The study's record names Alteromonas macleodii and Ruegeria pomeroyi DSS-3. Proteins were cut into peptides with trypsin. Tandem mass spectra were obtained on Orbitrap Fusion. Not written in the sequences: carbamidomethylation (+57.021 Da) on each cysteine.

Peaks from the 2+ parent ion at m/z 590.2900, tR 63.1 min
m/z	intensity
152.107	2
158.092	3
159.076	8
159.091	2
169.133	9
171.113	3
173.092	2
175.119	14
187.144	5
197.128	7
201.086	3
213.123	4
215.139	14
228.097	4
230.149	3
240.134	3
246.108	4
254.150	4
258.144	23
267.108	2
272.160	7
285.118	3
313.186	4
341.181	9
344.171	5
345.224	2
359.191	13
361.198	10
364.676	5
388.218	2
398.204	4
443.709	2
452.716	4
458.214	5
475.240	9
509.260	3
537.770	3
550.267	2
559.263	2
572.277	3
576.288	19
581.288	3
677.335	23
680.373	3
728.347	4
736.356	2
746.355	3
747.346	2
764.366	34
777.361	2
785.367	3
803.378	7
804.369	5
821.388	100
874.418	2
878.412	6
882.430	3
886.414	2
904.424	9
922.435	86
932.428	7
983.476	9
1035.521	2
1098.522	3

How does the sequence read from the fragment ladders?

A precursor at m/z 590.2900 with charge 2+ means a neutral mass of 1178.565 Da.

y series, reading in from the C-terminus, initial value water plus a proton (19.018):
y1 175.119: +156.101 = R
y2 361.198: +186.079 = W
y3 475.240: +114.042 = N
y4 576.288: +101.048 = T
y5 677.335: +101.047 = T
y6 764.366: +87.031 = S
y7 821.388: +57.022 = G
y8 922.435: +101.047 = T
y9 1035.521: +113.086 = L/I
From the last y ion to the whole peptide (MH+): 144.05 = possibly G + S

b series read N-terminus first; origin at a proton (1.007):
b 258.144: +257.137 = possibly E + K, or R + T
b 359.191: +101.047 = T

From these steps alone: <gap 144.05>LTGSTTNWR. L stands for leucine or isoleucine, which have the same mass.

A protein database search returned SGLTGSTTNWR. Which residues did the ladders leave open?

144.05: SG, 144.053 by calculation
Its calculated mass is 1178.568 Da, and the precursor gives 1178.565.

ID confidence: almost certain, 99%
Fragment ions: 158.09 -> y1-NH3 | 159.08 -> int. TG | 159.09 -> imm W | 171.11 -> int. GL | 175.12 -> y1 | 187.14 -> int. LT-CO | 197.13 -> int. LT-H2O | 215.14 -> int. LT | 228.10 -> int. TGS-H2O | 230.15 -> a3 | 240.13 -> b3-H2O | 246.11 -> int. TGS | 254.15 -> int. GLT-H2O | 258.14 -> b3 | 272.16 -> int. GLT | 341.18 -> b4-H2O | 344.17 -> y2-NH3 | 359.19 -> b4 | 361.20 -> y2 | 398.20 -> b5-H2O | 452.72 -> y8-H2O^2 | 458.21 -> y3-NH3 | 475.24 -> y3 | 509.26 -> y9-H2O^2 | 537.77 -> y10-H2O^2 | 559.26 -> y4-NH3 | 576.29 -> y4 | 581.29 -> precursor-H2O^2 | 677.34 -> y5 | 746.36 -> y6-H2O | 747.35 -> y6-NH3 | 764.37 -> y6 | 803.38 -> y7-H2O | 804.37 -> y7-NH3 | 821.39 -> y7 | 904.42 -> y8-H2O | 922.44 -> y8 | 1035.52 -> y9